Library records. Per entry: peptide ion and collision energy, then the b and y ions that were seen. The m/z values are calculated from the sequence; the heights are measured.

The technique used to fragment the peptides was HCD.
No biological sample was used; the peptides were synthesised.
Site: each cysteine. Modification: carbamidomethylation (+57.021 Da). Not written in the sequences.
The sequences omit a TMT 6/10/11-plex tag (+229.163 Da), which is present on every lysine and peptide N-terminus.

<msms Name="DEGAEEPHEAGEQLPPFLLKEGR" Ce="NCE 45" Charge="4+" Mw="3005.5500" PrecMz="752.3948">
<mz>175.119 181.095 232.140 345.197 361.183 416.266 472.808 474.240 531.261 546.342 547.751 594.869 602.298 612.273 643.395 647.791 676.302 718.441 731.341 740.823 804.852 831.525 860.383 861.394 944.609 957.436 958.447 1091.677 1188.730 1285.783</mz>
<intensity>0.20 0.03 0.28 0.40 0.06 0.02 0.02 0.28 0.50 0.04 0.22 0.22 0.87 0.14 0.24 0.05 0.06 0.05 1.00 0.05 0.02 0.05 0.91 0.35 0.05 0.08 0.05 0.05 0.15 0.24</intensity>
<ion>"y1" "y3 2+" "y2" "b1" "y3" "y5 2+" "y6 2+" "b2" "b3" "y7 2+" "b8 2+" "y8 2+" "b4" "b9 2+" "y9 2+" "b10 2+" "b11 2+" "y4" "b5" "b12 2+" "b13 2+" "y5" "b6" "b14 2+" "y6" "b7" "b16 2+" "y7" "y8" "y9"</ion>
</msms>

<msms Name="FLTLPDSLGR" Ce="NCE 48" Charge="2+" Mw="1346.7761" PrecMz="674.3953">
<mz>175.119 232.140 345.224 377.239 379.214 432.257 490.323 591.370 644.336 704.454 757.420 858.468 916.534 971.552 1003.566</mz>
<intensity>0.71 0.18 0.09 0.80 0.02 1.00 0.39 0.46 0.13 0.16 0.04 0.05 0.06 0.04 0.01</intensity>
<ion>"y1" "y2" "y3" "b1" "y7 2+" "y4" "b2" "b3" "y6" "b4" "y7" "y8" "b6" "y9" "b7"</ion>
</msms>

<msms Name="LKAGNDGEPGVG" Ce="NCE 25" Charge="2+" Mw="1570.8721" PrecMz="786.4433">
<mz>175.108 232.129 329.182 343.254 515.246 529.324 557.835 622.356 670.882 699.393 700.512 748.927 771.549 942.614 1057.641 1114.662 1229.632 1243.705</mz>
<intensity>0.02 0.01 0.71 0.03 0.03 0.65 0.02 0.99 0.09 0.28 0.03 1.00 0.02 0.01 0.09 0.02 0.03 0.68</intensity>
<ion>"y2" "y3" "y4" "b1" "y6" "b6 2+" "b7 2+" "b8 2+" "b9 2+" "b10 2+" "b2" "b11 2+" "b3" "b5" "b6" "b7" "y11" "b8"</ion>
</msms>